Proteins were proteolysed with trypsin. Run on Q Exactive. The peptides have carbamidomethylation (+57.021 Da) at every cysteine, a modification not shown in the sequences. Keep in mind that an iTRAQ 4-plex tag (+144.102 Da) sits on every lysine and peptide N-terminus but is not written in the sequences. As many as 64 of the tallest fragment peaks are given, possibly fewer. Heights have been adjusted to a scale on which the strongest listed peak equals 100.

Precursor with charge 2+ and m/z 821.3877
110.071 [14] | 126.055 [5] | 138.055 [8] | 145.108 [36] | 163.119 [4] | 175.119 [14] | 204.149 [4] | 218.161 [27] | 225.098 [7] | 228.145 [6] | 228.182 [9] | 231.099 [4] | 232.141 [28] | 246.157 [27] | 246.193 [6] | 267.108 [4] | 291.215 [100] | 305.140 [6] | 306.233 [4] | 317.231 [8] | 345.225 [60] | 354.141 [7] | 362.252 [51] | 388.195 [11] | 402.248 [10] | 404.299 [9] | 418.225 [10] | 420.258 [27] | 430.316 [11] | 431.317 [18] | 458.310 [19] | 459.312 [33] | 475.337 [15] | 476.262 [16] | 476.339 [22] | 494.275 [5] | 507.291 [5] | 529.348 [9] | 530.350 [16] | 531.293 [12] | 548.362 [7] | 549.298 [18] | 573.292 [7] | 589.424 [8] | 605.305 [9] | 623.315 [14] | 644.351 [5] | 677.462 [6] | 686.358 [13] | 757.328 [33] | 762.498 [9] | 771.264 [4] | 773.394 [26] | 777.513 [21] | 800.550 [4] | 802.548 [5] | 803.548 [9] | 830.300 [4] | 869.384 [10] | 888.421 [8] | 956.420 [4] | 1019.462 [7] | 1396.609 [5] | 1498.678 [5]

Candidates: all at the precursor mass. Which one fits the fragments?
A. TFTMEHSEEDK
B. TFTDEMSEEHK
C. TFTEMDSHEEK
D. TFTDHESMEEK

C, which is TFTEMDSHEEK.

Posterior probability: 0.99
Peak annotations:
110.071,immonium H
145.108,intact tag
218.161,a1+
246.157,b1+
291.215,y1+
354.141,int. SHE
402.248,y2-H2O+
420.258,y2+
476.262,b3-H2O+
494.275,b3+
531.293,y3-H2O+
549.298,y3+
605.305,b4-H2O+
623.315,b4+
686.358,y4+
773.394,y5+
869.384,b6+
888.421,y6+
956.420,b7+
1019.462,y7+
1396.609,y10+